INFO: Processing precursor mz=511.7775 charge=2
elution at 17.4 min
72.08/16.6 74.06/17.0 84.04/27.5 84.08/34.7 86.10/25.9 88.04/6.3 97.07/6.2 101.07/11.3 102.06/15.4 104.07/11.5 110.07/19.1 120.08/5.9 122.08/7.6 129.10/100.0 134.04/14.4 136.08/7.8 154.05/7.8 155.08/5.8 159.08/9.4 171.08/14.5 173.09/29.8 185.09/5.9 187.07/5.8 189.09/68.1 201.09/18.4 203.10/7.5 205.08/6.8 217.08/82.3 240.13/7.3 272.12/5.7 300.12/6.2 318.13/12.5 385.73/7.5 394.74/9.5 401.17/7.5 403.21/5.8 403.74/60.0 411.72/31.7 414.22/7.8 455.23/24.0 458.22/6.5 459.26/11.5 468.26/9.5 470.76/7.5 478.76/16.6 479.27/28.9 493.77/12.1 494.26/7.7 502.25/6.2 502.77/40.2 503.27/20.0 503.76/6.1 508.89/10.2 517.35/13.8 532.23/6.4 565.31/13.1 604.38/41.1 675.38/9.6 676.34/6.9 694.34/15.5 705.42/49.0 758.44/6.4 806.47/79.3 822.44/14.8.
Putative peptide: SETTSTRKI
Posterior probability: 0.99
Modified residues: none
Elemental formula: C41H75N13O17
Calculated mass: 1021.5404 Da
Error: +0.1 ppm
Explained intensity: 53%
Backbone bonds with an ion: 5 of 8
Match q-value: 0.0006
From protein: E3 ubiquitin/ISG15 ligase TRIM25 (TRIM25, Q14258)
Residues: 255-263
Organism: Homo sapiens
Observed mass: 1021.540 Da
Annotated peaks:
  74.06 T immonium
  84.04 E-H2O immonium
  84.08 K-NH3 immonium
  86.10 L/I immonium
  102.06 E immonium
  185.09 int. TT-H2O
  189.09 a(2)
  203.10 int. TT
  217.08 b(2)
  300.12 b(3)-H2O
  318.13 b(3)
  394.74 y(7)-H2O^2
  401.17 b(4)-H2O
  403.74 y(7)^2
  459.26 y(8)-H2O^2
  468.26 y(8)^2
  502.77 precursor-H2O^2
  503.27 precursor-NH3^2
  517.35 y(4)
  604.38 y(5)
  705.42 y(6)
  806.47 y(7)

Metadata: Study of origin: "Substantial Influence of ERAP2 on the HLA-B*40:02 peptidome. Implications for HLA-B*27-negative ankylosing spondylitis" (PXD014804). Species sampled: Homo sapiens. Proteolytic digestion was not part of the sample preparation. The instrument was Q Exactive, and the fragmentation method was HCD.